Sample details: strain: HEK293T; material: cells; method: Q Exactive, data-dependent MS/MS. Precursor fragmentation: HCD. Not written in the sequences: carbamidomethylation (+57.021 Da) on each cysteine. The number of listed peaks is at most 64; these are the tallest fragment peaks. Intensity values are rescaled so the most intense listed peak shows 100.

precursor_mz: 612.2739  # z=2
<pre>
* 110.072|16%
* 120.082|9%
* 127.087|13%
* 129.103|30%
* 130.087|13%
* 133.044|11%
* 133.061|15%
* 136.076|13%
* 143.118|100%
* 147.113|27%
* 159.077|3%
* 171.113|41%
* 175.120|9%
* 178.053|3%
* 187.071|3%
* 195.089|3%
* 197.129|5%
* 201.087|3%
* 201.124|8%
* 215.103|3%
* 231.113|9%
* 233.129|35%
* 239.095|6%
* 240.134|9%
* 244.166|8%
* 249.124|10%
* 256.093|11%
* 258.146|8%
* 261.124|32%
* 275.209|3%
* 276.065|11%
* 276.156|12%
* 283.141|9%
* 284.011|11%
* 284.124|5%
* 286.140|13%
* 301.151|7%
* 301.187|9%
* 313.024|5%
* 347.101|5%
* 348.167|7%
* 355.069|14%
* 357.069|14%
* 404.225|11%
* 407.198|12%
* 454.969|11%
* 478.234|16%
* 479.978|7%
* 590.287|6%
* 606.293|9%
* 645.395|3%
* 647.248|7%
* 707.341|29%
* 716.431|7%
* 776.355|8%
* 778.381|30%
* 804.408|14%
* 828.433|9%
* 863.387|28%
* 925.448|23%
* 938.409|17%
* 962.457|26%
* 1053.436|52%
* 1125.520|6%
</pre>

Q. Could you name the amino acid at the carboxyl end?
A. The residue is lysine (K).

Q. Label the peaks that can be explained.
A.
m/z 129.103: y1-H2O
m/z 130.087: y1-NH3
m/z 133.044: Imm-C(cam)
m/z 143.118: a2
m/z 147.113: y1
m/z 171.113: b2
m/z 215.103: internal VD
m/z 258.146: a3
m/z 276.065: internal DC
m/z 276.156: y2
m/z 283.141: internal ATQ-H2O
m/z 286.140: b3
m/z 301.151: internal ATQ
m/z 347.101: internal DCA
m/z 407.198: y3
m/z 478.234: y4
m/z 606.293: y5
m/z 707.341: y6
m/z 778.381: y7
m/z 938.409: y8
m/z 1053.436: y9

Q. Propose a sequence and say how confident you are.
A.
1. AVDCATQAMEK | 99%

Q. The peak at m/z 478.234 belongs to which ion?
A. Peak m/z 478.234 -> y4: the last 4 residues (AMEK), charge 1+.